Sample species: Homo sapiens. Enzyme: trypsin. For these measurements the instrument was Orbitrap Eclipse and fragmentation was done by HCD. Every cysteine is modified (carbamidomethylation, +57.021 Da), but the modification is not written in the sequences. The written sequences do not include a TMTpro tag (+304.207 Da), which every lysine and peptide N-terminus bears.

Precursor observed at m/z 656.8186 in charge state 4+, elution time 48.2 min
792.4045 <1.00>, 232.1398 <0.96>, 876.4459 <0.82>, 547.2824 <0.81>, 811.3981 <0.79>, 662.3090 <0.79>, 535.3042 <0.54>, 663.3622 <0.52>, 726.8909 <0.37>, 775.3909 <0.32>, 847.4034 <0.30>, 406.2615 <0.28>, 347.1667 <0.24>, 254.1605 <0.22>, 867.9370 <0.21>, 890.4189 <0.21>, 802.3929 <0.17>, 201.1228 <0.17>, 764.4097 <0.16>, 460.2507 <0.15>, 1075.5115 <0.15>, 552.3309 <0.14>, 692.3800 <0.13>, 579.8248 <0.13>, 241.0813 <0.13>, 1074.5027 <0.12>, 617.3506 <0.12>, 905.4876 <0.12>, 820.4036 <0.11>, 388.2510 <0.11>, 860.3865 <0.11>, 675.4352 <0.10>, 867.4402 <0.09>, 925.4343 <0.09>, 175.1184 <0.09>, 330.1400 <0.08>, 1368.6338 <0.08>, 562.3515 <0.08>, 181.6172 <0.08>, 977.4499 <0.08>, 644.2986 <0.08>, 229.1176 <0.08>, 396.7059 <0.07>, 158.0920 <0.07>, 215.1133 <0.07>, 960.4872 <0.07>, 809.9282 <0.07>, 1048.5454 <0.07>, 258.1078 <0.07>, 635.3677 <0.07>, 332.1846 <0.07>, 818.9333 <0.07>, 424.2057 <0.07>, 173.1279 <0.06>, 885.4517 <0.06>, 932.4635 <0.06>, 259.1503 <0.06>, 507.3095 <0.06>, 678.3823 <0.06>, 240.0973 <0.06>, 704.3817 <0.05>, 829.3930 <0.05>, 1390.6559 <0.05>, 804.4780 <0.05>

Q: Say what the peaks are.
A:
y1+: 175.1184
y2+: 232.1398
y3+: 347.1667
y4+: 460.2507
y5+: 547.2824
y6+: 662.3090
y7+: 775.3909
y8+: 890.4189
y9+: 977.4499
y10+: 1074.5027
y15++: 860.3865
b1+: 406.2615
b2+: 535.3042
b3+: 663.3622
b4+: 792.4045
b5+: 905.4876
b7++: 579.8248
b9++: 692.3800
b13++: 925.4343
y1-NH3+: 158.0920
y2-NH3+: 215.1133
y3-NH3+: 330.1400
y6-H2O+: 644.2986
y13-H3PO4+: 1368.6338
y15-H3PO4++: 811.3981
y17-H3PO4++: 932.4635
b10-H3PO4++: 726.8909
b12-H3PO4++: 818.9333
b13-H3PO4++: 876.4459
a2+: 507.3095
a3+: 635.3677
a4+: 764.4097
int(SL-CO): 173.1279
int(SL): 201.1228
int(DL): 229.1176
int(EQ-H2O): 240.0973
int(PR): 254.1605
int(EQ): 258.1078
y10+ iso1: 1075.5115

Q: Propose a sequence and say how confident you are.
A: TEQELPRPQS[+79.9663]PSDLDSLDGR [99%]

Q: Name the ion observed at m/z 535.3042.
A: The ion b2+ gives the peak at m/z 535.3042; it corresponds to the first 2 residues (TE), charge 1+.